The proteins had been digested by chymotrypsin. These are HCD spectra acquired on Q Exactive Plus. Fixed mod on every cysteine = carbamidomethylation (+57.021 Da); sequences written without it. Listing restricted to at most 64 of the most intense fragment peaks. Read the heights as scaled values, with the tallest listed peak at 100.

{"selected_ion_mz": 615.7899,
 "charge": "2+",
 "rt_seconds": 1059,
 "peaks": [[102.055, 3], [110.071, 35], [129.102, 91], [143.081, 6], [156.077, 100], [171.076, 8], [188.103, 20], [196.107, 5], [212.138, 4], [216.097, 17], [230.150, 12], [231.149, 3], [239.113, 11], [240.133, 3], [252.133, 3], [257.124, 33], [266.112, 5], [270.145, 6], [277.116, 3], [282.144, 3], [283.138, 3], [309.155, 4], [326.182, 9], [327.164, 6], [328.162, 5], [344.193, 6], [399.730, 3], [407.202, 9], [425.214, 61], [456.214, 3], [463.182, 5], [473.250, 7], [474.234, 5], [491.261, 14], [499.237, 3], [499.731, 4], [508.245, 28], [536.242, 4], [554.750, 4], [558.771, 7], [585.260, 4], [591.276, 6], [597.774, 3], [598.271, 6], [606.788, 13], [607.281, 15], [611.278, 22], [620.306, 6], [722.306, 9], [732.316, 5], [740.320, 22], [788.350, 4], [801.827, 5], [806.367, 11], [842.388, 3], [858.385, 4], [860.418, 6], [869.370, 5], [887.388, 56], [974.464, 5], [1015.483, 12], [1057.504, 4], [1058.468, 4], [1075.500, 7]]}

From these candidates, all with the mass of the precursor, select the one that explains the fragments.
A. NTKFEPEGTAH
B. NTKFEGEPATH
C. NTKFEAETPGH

Answer: B

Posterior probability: 99%
Peak assignments: 102.055 imm(E) | 110.071 imm(H) | 156.077 y1 | 188.103 a2 | 212.138 int(TK-H2O) | 216.097 b2 | 230.150 int(TK) | 239.113 y2-H2O | 252.133 int(PAT-H2O) | 257.124 y2 | 270.145 int(PAT) | 277.116 int(FE) | 326.182 b3-H2O | 327.164 b3-NH3 | 328.162 y3 | 344.193 b3 | 407.202 y4-H2O | 425.214 y4 | 463.182 int(FEGE) | 473.250 b4-H2O | 474.234 b4-NH3 | 491.261 b4 | 499.237 y9-H2O^2+ | 499.731 y9-NH3^2+ | 508.245 y9^2+ | 536.242 y5-H2O | 558.771 y10^2+ | 606.788 prec-H2O^2+ | 607.281 prec-NH3^2+ | 611.278 y6 | 620.306 b5 | 722.306 y7-H2O | 740.320 y7 | 788.350 b7-H2O | 806.367 b7 | 869.370 y8-H2O | 887.388 y8 | 974.464 b9 | 1015.483 y9 | 1075.500 b10